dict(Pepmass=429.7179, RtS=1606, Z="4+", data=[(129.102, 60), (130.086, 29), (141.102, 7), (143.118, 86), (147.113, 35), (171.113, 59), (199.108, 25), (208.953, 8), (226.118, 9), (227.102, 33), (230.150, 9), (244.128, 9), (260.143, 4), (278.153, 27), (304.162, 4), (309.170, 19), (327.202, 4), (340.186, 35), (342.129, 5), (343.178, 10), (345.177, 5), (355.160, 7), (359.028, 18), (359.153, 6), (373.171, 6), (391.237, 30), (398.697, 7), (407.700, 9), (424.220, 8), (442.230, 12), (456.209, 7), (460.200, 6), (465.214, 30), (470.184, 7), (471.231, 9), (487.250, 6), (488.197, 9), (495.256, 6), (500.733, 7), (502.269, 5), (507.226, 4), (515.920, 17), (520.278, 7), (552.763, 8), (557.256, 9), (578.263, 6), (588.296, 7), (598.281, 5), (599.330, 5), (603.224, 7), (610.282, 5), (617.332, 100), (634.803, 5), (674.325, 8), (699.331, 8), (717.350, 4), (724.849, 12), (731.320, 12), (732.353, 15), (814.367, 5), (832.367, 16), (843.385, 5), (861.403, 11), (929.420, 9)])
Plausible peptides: {"VAPTKDDKEDPELMK": 0.99}
Calculated monoisotopic mass: 1714.8448 Da; Mass error: -1.3 ppm; Intensity explained: 76%; Cleavages seen: 13 of 14; From protein: Myelin transcription factor 1 (MYT1, Q01538); Protein positions: 878-892; Taxon: Homo sapiens; Measured neutral mass: 1714.842 Da
Fragment ions: 617.332 = y5; 143.118 = a2; 129.102 = y1-18; 171.113 = b2; 340.186 = int. PEL; 147.113 = y1; 227.102 = int. PE; 391.237 = y3; 130.086 = y1-17; 278.153 = y2; 199.108 = int. PT; 309.170 = y5(2+); 515.920 = y13(3+); 732.353 = y6; 442.230 = int. PTKD; 724.849 = y12(2+); 861.403 = y7; 488.197 = int. DDKE; 557.256 = int. PTKDD; 244.128 = int. KD; 230.150 = int. TK; 674.325 = y11(2+); 552.763 = y9(2+); 355.160 = int. DKE-18; 520.278 = y4; 373.171 = int. DKE; 487.250 = int. KDDK; 359.153 = int. KDD; 460.200 = int. TKDD; 495.256 = y8(2+); 342.129 = int. EDP; 610.282 = y10(2+); 345.177 = int. TKD; 843.385 = y7-18; 502.269 = y4-18; 260.143 = y2-18; 327.202 = int. PTK

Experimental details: The sample originates from Homo sapiens. Cleavage enzyme: trypsin. The technique used to fragment the peptides was HCD.